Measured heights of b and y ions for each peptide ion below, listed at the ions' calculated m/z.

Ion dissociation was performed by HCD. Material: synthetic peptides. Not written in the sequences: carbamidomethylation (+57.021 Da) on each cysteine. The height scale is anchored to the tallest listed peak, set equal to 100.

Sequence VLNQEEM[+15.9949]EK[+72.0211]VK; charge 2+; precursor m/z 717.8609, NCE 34
147.113	100	y1
213.160	37	b2
246.181	19	y2
327.203	17	b3
446.297	17	y3
575.340	13	y4
584.304	14	b5
851.418	39	y6
980.461	47	y7
1108.519	13	y8
1222.562	25	y9

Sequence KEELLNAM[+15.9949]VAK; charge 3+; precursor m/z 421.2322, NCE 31
147.113	75	y1
159.113	5	y3^2+
194.097	5	b3^2+
218.150	25	y2
258.145	46	b2
268.149	3	y5^2+
307.181	3	b5^2+
317.218	26	y3
381.713	4	y7^2+
387.187	40	b3
438.255	7	y8^2+
464.254	46	y4
500.271	100	b4
535.291	40	y5
558.292	8	b10^2+
613.356	35	b5
649.334	73	y6
727.398	16	b6
798.436	6	b7
945.471	1	b8

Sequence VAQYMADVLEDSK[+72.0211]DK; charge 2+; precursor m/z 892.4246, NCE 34
147.113	100	y1
171.113	30	b2
262.140	12	y2
299.171	50	b3
462.256	13	y3
549.288	42	y4
596.291	15	y10^2+
664.312	31	b6
664.315	31	y5
793.357	33	y6
906.441	22	y7
1005.510	34	y8
1120.534	17	b10
1120.537	17	y9
1191.574	29	y10
1322.593	20	b12
1322.614	20	y11

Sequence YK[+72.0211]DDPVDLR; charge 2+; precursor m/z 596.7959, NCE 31
175.119	19	y1
288.203	62	y2
300.179	2	y5^2+
364.187	24	b2
403.230	11	y3
479.214	16	b3
502.298	1	y4
515.264	13	y8^2+
594.241	9	b4
599.351	100	y5
691.293	1	b5
714.378	22	y6
790.362	2	b6
829.405	61	y7
905.389	2	b7
1018.473	1	b8
1029.521	11	y8

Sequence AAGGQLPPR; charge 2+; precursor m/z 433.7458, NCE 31
143.081	42	b2
175.119	64	y1
200.103	5	b3
257.124	6	b4
272.172	28	y2
369.224	98	y3
385.183	3	b5
482.309	54	y4
498.267	6	b6
595.320	15	b7
610.367	12	y5
667.389	13	y6
724.410	100	y7